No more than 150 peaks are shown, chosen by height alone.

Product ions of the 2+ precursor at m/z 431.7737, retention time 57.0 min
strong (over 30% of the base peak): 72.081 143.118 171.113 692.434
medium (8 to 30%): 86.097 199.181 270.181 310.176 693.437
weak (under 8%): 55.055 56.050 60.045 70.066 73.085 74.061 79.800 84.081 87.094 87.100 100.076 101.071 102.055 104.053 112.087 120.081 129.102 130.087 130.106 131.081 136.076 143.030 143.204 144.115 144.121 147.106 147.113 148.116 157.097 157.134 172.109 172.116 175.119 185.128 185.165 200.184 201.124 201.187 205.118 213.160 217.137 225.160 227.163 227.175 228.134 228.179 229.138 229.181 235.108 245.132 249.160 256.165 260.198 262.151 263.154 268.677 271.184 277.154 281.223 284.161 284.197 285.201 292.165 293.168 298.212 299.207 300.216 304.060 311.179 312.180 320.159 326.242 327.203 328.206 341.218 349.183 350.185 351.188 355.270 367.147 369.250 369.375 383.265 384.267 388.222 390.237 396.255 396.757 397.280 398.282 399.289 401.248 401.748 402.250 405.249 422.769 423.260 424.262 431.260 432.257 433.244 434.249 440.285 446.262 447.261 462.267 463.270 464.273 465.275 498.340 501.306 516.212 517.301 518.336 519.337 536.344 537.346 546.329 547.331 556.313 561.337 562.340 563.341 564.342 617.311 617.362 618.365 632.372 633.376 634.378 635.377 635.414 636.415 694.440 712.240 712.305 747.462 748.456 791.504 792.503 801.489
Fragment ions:
72.081	immonium V
73.085	immonium V isotope
84.081	immonium K-NH3
86.097	immonium L/I
87.100	immonium L/I isotope
129.102	y1-H2O
130.087	y1-NH3
130.106	y1-H2O isotope
136.076	immonium Y
143.118	a2
144.121	a2 isotope
147.113	y1
148.116	y1 isotope
157.097	internal VG
171.113	b2
172.116	b2 isotope
185.165	internal VI-CO
199.181	internal II-CO
213.160	internal VI
227.175	internal II
228.134	b3
229.138	b3 isotope
249.160	internal IY-CO
256.165	internal VGV
268.677	y4 2+
270.181	internal GVI
271.184	internal GVI isotope
277.154	internal IY
292.165	y2-H2O
293.168	y2-H2O isotope
299.207	a4
310.176	y2
311.179	y2 isotope
312.180	y2 2nd isotope
326.242	internal VII
327.203	b4
328.206	b4 isotope
369.250	internal VGVI
383.265	internal GVII
384.267	internal GVII isotope
390.237	internal IIY
396.255	y7 2+
396.757	y7 2+ isotope
405.249	y3-H2O
422.769	precursor-H2O 2+
423.260	y3
424.262	y3 isotope
440.285	b5
518.336	y4-H2O
519.337	y4-H2O isotope
536.344	y4
537.346	y4 isotope
635.414	y5
636.415	y5 isotope
692.434	y6
693.437	y6 isotope
694.440	y6 2nd isotope
791.504	y7
792.503	y7 isotope
Match: AVGVIIYK (very strong, 99%)
Chemical formula: C42H71N9O10
Theoretical neutral mass: 861.5324 Da
Matched intensity: 85%
Backbone bonds with an ion: 7 of 7
Protein match: Large subunit ribosomal protein L21e (CNAG_02330, J9VSC4)
Location: 71-78
Organism: Cryptococcus neoformans
Residues the ladder does not order: none

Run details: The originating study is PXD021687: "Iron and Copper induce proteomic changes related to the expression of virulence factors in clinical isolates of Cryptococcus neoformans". Source species: Cryptococcus neoformans VNI. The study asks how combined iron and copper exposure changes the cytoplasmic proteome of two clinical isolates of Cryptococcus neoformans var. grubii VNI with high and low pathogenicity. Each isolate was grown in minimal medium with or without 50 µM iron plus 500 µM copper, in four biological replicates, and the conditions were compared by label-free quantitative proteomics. Conditions of this sample: strain: clinical isolate 2807 (VNI); material: cytoplasmic protein extract of yeast cells; medium: minimal medium. Digestion was done with trypsin. MS/MS acquired on Q Exactive HF.